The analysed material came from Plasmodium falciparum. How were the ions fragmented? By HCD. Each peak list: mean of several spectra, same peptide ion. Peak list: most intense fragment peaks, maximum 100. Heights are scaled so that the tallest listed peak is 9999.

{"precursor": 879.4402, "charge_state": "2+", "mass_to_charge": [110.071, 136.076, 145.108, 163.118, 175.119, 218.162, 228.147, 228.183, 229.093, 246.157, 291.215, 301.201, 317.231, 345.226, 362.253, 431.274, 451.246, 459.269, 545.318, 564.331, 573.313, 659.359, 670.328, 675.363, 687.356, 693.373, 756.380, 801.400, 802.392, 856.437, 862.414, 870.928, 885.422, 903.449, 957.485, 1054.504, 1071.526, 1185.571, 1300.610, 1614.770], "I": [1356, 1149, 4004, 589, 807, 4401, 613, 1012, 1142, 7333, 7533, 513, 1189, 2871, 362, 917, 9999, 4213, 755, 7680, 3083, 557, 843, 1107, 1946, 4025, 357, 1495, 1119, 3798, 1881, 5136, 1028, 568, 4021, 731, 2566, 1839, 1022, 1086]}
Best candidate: (+144.10)-TVNNNNTYELC(+57.02)K(+144.10)
Conf.: 0.99
PTMs: an iTRAQ 4-plex tag on the N-terminus, carbamidomethylation on C11 and an iTRAQ 4-plex tag on K12; Theoretical neutral mass: 1756.8658 Da; Order not fixed by the main ion series: none
Assignments: [(291.22, "y(1)"), (451.25, "y(2)"), (564.33, "y(3)"), (693.37, "y(4)"), (856.44, "y(5)"), (957.49, "y(6)"), (1071.53, "y(7)"), (1185.57, "y(8)"), (246.16, "b(1)"), (345.23, "b(2)"), (459.27, "b(3)"), (573.31, "b(4)"), (687.36, "b(5)"), (801.40, "b(6)"), (675.36, "y(4)-H2O"), (1054.50, "y(7)-NH3"), (670.33, "b(5)-NH3"), (885.42, "b(7)-NH3"), (218.16, "a(1)"), (317.23, "a(2)"), (431.27, "a(3)"), (545.32, "a(4)"), (659.36, "a(5)"), (870.93, "precursor-NH3^2+"), (229.09, "int NN"), (136.08, "Imm-Y"), (145.11, "intact tag"), (802.39, "b(6) 13C")]